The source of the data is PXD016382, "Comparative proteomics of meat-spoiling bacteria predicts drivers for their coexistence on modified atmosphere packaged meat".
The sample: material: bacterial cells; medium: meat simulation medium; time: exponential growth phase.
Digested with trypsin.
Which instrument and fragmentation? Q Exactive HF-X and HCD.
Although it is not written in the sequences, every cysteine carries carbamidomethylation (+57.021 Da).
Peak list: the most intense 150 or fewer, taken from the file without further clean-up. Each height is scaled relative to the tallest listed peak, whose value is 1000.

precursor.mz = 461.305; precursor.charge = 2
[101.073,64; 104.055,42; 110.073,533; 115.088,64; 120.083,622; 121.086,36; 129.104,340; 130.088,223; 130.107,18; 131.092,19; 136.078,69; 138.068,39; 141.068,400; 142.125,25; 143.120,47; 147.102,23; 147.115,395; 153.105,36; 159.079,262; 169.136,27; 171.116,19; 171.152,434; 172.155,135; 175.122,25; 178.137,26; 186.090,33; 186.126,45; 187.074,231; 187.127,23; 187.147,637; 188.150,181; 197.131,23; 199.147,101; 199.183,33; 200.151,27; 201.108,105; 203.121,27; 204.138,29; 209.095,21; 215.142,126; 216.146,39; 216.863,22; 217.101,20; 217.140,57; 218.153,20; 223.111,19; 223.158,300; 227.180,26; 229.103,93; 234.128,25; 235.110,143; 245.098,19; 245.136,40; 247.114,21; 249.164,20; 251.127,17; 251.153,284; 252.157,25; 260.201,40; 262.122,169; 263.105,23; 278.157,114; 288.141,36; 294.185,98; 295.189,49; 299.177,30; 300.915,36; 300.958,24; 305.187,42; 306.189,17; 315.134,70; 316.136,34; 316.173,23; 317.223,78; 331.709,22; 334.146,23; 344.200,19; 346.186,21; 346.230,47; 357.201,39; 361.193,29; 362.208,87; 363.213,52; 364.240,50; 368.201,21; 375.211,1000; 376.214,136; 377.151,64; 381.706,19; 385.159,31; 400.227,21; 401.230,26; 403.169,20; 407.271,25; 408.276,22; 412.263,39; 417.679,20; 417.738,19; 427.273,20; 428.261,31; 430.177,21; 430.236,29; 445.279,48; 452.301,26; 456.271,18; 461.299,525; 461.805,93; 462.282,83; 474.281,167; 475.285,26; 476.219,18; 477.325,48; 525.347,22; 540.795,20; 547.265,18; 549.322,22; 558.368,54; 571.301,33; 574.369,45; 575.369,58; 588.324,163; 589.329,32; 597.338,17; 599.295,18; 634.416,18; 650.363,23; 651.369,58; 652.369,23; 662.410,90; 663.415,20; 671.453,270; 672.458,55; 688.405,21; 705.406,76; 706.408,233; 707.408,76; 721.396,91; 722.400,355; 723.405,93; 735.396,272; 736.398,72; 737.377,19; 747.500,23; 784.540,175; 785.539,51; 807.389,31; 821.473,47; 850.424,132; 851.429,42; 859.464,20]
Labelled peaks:
- 147.115: y1
- 260.201: y2
- 317.223: y3
- 445.279: y4
- 558.368: y5
- 671.453: y6
- 784.540: y7
- 251.153: b2
- 364.240: b3
- 477.325: b4
- 662.410: b6
- 331.709: b6++
- 129.104: y1-H2O
- 130.088: y1-NH3
- 427.273: y4-H2O
- 428.261: y4-NH3
- 346.230: b3-H2O
- 223.158: a2
- 634.416: a6
- 452.301: parent-H2O++
- 299.177: int. IQG
- 412.263: int. LIQG
- 101.073: immonium Q
- 110.073: immonium H
- 130.107: y1-H2O isotope
- 131.092: y1-NH3 isotope
- 252.157: b2 isotope
- 663.415: b6 isotope
- 672.458: y6 isotope
- 785.539: y7 isotope
Potential peptides:
1) HLLIQGLK 0.99
Modifications: none
Molecular formula: C43H76N12O10
Explained intensity: 25%
Measured neutral mass: 920.595 Da
Residues whose order the peaks leave open: none
Likely interfering peptide: ADFNVPMK, charge 2, m/z 461.23; its peaks: b2 187.074, y2 278.157, b3 334.146, y3 375.211, y4 474.281, y5 588.324, y6 735.396, y7 850.424